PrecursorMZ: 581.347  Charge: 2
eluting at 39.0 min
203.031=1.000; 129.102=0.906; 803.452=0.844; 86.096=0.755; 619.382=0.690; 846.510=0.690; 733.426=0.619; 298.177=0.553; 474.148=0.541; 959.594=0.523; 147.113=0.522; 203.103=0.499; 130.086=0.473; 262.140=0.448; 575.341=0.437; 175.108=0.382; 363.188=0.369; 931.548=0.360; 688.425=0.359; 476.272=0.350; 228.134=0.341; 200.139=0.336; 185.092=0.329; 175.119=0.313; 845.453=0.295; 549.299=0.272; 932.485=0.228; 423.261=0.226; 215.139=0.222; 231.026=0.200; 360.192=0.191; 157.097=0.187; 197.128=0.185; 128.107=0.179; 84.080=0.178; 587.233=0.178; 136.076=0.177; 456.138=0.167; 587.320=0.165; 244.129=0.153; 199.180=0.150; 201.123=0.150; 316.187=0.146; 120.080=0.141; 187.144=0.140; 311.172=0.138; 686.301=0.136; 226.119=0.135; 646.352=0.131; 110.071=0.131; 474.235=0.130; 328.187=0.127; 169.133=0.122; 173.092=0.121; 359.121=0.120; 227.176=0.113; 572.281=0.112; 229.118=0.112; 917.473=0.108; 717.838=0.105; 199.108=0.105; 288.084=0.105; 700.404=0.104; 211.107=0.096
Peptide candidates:
- TTILNPVYIK | 0.99
Elemental formula: C55H92N12O15 | Matched intensity: 43% | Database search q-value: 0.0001 | Neutral mass: 1160.679 Da | Residues the ladder does not order: P6-V7, Y8-I9
Peak labels: 84.080 Imm-K-NH3 | 86.096 Imm-L/I | 129.102 y1-H2O | 130.086 y1-NH3 | 136.076 Imm-Y | 147.113 y1 | 175.108 a2 | 185.092 b2-H2O | 203.103 b2 | 298.177 b3-H2O | 311.172 int. NPV | 316.187 b3 | 360.192 int. PVY | 423.261 y3 | 474.235 int. NPVY | 619.382 y5 | 733.426 y6 | 846.510 y7 | 959.594 y8

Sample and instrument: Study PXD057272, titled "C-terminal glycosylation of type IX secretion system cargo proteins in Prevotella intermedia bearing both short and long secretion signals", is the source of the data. Material from Prevotella intermedia ATCC 25611 = DSM 20706 was analysed. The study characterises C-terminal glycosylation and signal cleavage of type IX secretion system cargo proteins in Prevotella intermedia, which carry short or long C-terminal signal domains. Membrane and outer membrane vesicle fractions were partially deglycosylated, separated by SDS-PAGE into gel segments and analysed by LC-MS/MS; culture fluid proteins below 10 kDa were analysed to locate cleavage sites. Recorded for this sample: strain: ATCC 25611; medium: brain-heart infusion and tryptic soy broth with hemin, vitamin K and cysteine; time: 24 h growth. The sample was digested using trypsin. MS used: Orbitrap Fusion Lumos.